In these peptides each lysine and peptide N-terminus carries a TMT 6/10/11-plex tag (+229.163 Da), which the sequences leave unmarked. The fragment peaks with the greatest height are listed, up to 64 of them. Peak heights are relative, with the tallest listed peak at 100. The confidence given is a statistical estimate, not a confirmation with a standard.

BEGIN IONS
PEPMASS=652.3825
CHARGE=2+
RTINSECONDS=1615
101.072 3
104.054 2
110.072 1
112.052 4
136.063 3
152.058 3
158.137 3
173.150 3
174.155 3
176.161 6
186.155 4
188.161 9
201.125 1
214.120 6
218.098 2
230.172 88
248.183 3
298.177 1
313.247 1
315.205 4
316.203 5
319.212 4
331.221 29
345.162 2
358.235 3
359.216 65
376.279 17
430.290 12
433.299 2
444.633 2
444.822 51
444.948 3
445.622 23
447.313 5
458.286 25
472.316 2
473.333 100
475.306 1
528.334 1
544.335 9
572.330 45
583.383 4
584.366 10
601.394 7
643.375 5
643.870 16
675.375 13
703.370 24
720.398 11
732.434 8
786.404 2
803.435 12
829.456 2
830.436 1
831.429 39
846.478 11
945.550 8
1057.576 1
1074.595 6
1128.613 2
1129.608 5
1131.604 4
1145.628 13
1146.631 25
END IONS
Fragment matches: 376.28: y1+ +K, 473.33: y2+ +P, 601.39: y3+ +Q, 732.43: y4+ +M, 846.48: y5+ +N, 945.55: y6+ +V, 359.22: b1+ +E, 458.29: b2+ +V, 572.33: b3+ +N, 703.37: b4+ +M, 831.43: b5+ +Q, 583.38: y3-H2O+, 584.37: y3-NH3+, 829.46: y5-NH3+, 331.22: a1+, 430.29: a2+, 544.34: a3+, 675.38: a4+, 803.44: a5+, 643.38: precursor-H2O++, 643.87: precursor-NH3++, 214.12: internal VN, 345.16: internal VNM, 101.07: immonium Q, 104.05: immonium M, 230.17: tag ion
Putative peptide: EVNMQPK, near certain
Modifications: only the fixed ones
Molecular formula: C51[13C]8H100N12[15N]2O16S
Precursor mass error: +10.2 ppm
Bonds covered: 6 of 6
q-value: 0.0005
Measured neutral mass: 1302.750 Da

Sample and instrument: TMT-labelled peptides; LC-MS/MS with Top10 HCD, isolation window 2, stepped collision energy 45, 60 min gradient. The proteins were cleaved with trypsin. Precursors were fragmented using HCD.